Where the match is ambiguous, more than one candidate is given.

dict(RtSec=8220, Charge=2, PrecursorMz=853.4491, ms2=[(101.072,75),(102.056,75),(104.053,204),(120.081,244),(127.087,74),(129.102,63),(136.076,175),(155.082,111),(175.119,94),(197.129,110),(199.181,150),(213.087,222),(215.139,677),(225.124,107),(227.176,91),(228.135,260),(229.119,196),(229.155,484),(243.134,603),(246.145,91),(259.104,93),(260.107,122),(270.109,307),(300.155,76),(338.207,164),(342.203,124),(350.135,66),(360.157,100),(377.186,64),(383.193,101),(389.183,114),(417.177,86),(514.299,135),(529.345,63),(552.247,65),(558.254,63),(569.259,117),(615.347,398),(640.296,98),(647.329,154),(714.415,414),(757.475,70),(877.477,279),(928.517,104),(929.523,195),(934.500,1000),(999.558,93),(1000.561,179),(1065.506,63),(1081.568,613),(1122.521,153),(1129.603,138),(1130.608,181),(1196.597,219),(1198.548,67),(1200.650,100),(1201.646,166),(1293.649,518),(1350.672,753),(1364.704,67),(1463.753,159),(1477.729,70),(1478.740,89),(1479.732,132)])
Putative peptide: ELLGPDFGYVTREPL 0.99
Mods: none | Formula: C79H120N18O24 | Calculated monoisotopic mass: 1704.8723 Da | Explained intensity: 70% | Bond coverage: 11 of 14 | From protein: Protein-arginine deiminase type-2 (PADI2, Q9Y2J8) | Order not shown by the fragments: E1-L2, R12-E13, P14-L15
Fragment assignments:
  229.155 y2
  514.299 y4
  615.347 y5
  714.415 y6
  877.477 y7
  934.500 y8
  1081.568 y9
  1196.597 y10
  1293.649 y11
  647.329 y11^2
  1350.672 y12
  1463.753 y13
  243.134 b2
  1477.729 b13
  225.124 b2-H2O
  338.207 b3-H2O
  102.056 a1
  215.139 a2
  127.087 int GP-CO
  155.082 int GP
  199.181 int LL-CO
  213.087 int PD
  227.176 int LL
  270.109 int GPD
  360.157 int PDF
  383.193 int LGPD
  417.177 int GPDF
  120.081 imm F
  136.076 imm Y
  1478.740 b13 M+1
  1479.732 b13 M+2

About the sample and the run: The sample was taken from Homo sapiens. Fragmentation technique: HCD.